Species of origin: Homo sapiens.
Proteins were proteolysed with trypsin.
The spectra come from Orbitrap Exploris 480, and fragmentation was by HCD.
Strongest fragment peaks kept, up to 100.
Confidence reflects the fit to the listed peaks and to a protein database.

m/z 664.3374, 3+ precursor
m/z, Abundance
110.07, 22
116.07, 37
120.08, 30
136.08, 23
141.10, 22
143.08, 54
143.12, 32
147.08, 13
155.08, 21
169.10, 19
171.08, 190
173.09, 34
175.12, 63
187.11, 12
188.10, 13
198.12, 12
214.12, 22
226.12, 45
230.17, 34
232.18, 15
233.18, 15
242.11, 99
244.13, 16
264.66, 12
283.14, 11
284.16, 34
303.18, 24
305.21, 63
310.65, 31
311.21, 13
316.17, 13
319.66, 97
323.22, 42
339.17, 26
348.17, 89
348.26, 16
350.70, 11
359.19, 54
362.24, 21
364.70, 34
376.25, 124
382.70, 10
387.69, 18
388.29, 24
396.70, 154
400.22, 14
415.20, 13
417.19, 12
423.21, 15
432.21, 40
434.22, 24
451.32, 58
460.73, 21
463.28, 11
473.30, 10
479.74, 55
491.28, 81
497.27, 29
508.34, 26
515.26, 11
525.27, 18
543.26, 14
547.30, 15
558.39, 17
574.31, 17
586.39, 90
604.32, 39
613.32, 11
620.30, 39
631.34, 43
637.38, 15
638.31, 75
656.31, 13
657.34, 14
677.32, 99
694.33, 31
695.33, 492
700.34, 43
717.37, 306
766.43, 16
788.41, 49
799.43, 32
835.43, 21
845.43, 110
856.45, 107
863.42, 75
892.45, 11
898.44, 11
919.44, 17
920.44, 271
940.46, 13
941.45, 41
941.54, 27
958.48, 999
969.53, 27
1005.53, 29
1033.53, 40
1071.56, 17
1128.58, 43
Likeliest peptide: [TMTpro]-GEM[Oxidation]GPAGIP[Oxidation]GAP[Oxidation]GLMGAR - moderate
Fragment assignments:
141.10: int(PA-CO)
143.08: int(P[Oxidation]G-CO)
155.08: int(GP)
169.10: int(PA)
171.08: int(P[Oxidation]G)
175.12: y1
226.12: int(GPA)
242.11: int(P[Oxidation]GA)
283.14: int(GPAG)
284.16: int(GIP[Oxidation])
303.18: y3
305.21: whole tag
359.19: y7(2+)
362.24: b1
415.20: int(P[Oxidation]GLM)
417.19: y4-NH3
434.22: y4
463.28: a2
479.74: y10(2+)
491.28: b2
525.27: int(P[Oxidation]GAP[Oxidation]GL)
543.26: int(P[Oxidation]GLMGA)
547.30: y5
574.31: b3-CH4SO
604.32: y6
620.30: b3-H2O
631.34: b4-CH4SO
638.31: b3
677.32: b4-H2O
695.33: b4
700.34: y7-NH3
717.37: y7
788.41: y8
799.43: b6-CH4SO
835.43: a6
845.43: y9
856.45: b7-CH4SO
863.42: b6
892.45: a7
920.44: b7
941.45: y10-NH3
958.48: y10
969.53: b8-CH4SO
1005.53: a8
1033.53: b8
1071.56: y11
1128.58: y12